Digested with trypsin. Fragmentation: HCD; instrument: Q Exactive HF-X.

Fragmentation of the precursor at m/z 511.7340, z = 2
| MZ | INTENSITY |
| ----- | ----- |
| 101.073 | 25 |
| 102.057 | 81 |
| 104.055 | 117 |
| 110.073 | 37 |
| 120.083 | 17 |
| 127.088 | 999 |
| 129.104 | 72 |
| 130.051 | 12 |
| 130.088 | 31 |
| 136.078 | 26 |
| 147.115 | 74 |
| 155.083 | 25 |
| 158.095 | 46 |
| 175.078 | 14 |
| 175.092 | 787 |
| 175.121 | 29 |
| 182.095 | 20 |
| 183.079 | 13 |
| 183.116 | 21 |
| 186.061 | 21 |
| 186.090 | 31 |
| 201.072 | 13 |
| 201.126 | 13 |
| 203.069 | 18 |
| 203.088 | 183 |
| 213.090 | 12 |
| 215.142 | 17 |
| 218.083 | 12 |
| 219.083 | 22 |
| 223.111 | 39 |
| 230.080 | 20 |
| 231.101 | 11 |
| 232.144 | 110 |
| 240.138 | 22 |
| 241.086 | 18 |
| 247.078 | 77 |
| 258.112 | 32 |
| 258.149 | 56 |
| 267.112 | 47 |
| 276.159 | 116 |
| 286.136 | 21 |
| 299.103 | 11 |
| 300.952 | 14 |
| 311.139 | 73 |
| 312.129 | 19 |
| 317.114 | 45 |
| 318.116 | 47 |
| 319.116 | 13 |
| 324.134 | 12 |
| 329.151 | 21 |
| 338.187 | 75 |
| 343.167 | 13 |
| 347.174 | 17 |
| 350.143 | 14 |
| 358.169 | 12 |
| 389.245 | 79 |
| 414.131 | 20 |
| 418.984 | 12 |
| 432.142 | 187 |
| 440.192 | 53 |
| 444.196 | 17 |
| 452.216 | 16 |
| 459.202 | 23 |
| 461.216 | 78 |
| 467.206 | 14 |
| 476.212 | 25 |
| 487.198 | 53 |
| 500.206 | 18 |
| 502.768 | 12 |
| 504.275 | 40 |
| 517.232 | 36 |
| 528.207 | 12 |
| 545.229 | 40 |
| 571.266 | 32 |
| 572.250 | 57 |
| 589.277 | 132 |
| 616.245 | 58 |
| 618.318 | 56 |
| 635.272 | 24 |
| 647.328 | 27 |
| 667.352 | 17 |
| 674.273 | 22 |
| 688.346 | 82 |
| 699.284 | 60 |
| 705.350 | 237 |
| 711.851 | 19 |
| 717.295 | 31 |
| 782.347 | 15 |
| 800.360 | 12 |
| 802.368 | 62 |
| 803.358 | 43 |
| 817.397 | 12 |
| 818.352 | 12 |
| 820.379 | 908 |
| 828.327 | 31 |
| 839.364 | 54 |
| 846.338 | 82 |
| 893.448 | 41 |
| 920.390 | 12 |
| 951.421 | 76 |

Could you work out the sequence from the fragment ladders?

The precursor at m/z 511.7340 with charge 2+ has a neutral mass of 1021.453 Da.

y series, C-terminal end first, starting from the mass of water plus a proton (19.018):
y1 147.115: +128.097 = K
y2 276.159: +129.044 = E
y3 389.245: +113.086 = L/I
y4 504.275: +115.030 = D
y5 618.318: +114.043 = N
y6 705.350: +87.032 = S
y7 820.379: +115.029 = D
y8 951.421: +131.042 = M
Last y -> MH+ (whole peptide): 71.04 = A

b series from the N-terminal end, starting value H+ (1.007):
b2 203.088: +202.081 = a gap that could be A + M, or T + T
b3 318.116: +115.028 = D

The matched peptide is AMDSNDIEK, calculated mass 1021.439 Da. The masses do not tell L from I, so that choice is not read from the ladders.

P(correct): 99%
Assignments: 147.115 y1, 276.159 y2, 389.245 y3, 504.275 y4, 618.318 y5, 705.350 y6, 820.379 y7, 951.421 y8, 476.212 y8^2, 203.088 b2, 318.116 b3, 129.104 y1-H2O, 130.088 y1-NH3, 258.149 y2-H2O, 802.368 y7-H2O, 803.358 y7-NH3, 467.206 y8-H2O^2, 175.092 a2, 203.069 internal DS, 219.083 internal MD-CO, 230.080 internal ND, 247.078 internal MD, 299.103 internal DSN-H2O, 317.114 internal DSN, 343.167 internal NDI, 358.169 internal DIE, 432.142 internal DSND, 102.057 immonium E, 104.055 immonium M